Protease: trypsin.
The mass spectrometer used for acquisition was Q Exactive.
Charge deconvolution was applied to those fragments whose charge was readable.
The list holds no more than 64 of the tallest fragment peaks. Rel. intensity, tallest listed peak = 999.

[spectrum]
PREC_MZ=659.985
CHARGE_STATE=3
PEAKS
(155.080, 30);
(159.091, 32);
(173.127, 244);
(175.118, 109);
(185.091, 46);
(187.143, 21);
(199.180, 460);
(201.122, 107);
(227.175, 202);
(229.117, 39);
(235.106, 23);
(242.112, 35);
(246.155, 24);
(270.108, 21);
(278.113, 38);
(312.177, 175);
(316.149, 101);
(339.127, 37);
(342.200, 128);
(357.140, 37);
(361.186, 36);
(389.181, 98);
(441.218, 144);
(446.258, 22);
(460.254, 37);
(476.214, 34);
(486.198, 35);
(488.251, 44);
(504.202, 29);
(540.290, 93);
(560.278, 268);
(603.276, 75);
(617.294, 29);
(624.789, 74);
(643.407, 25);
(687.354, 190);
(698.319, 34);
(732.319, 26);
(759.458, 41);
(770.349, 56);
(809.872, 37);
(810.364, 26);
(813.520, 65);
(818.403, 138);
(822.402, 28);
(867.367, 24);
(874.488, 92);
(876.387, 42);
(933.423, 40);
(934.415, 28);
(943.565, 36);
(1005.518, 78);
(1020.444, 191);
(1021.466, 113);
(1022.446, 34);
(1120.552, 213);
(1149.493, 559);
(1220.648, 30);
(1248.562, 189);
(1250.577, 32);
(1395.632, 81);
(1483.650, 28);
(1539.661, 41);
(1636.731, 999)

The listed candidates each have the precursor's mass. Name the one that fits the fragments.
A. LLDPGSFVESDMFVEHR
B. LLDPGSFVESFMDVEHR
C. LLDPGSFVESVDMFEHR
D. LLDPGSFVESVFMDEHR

Final answer: A, LLDPGSFVESDMFVEHR.

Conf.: 0.99
Matched peaks:
* 175.118 = y1
* 312.177 = y2
* 441.218 = y3
* 540.290 = y4
* 687.354 = y5
* 818.403 = y6
* 933.423 = y7
* 1020.444 = y8
* 1149.493 = y9
* 1248.562 = y10
* 624.789 = y10++
* 1395.632 = y11
* 698.319 = y11++
* 1539.661 = y13
* 770.349 = y13++
* 1636.731 = y14
* 876.387 = y15++
* 227.175 = b2
* 342.200 = b3
* 809.872 = y14-H2O++
* 810.364 = y14-NH3++
* 867.367 = y15-H2O++
* 199.180 = a2
* 155.080 = int(PG)
* 201.122 = int(LD-CO)
* 229.117 = int(LD)
* 235.106 = int(SF)
* 242.112 = int(PGS)
* 270.108 = int(DPG)
* 316.149 = int(VES)
* 357.140 = int(DPGS)
* 389.181 = int(PGSF)
* 488.251 = int(PGSFV)
* 617.294 = int(PGSFVE)